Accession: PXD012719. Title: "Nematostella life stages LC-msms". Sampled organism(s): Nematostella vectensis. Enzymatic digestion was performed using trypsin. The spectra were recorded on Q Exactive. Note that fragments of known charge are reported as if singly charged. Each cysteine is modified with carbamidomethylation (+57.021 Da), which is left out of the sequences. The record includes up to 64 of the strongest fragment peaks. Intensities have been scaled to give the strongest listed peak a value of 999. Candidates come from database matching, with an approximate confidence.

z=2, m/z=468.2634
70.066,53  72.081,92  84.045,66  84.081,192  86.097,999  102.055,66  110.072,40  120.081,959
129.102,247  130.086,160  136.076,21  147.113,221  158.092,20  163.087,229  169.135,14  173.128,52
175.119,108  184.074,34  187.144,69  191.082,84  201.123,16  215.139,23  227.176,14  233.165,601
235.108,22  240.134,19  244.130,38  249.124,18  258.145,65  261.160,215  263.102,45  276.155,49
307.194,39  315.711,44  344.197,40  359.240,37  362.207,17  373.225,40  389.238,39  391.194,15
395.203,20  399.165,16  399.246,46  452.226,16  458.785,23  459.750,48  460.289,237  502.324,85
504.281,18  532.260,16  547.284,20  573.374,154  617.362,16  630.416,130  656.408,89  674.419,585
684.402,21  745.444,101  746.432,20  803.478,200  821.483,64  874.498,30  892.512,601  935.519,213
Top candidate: [Carbamyl]-FDKLLEK
Chance of being right: 0.85
Next best: none
Modifications: carbamylation on the N-terminus
Precursor error: -0.1 ppm
Intensity explained: 53%
Bond coverage: 6 of 6
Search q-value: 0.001
Explained peaks: {"imm. L/I": 86.097, "imm. F": 120.081, "y1-18": 129.102, "a1": 163.087, "y1": 147.113, "p": 935.519, "imm. K-17": 84.081, "y1-17": 130.086, "y5": 630.416, "y6": 745.444, "y4": 502.324, "b1": 191.082, "imm. E-18": 84.045, "imm. E": 102.055, "y2-18": 258.145, "y2": 276.155, "p-17^2": 459.750, "y5^2": 315.711, "y6^2": 373.225, "y3": 389.238, "y5-17^2": 307.194, "internal DK": 244.130, "b4": 547.284, "b6^2": 395.203, "internal LL": 227.176}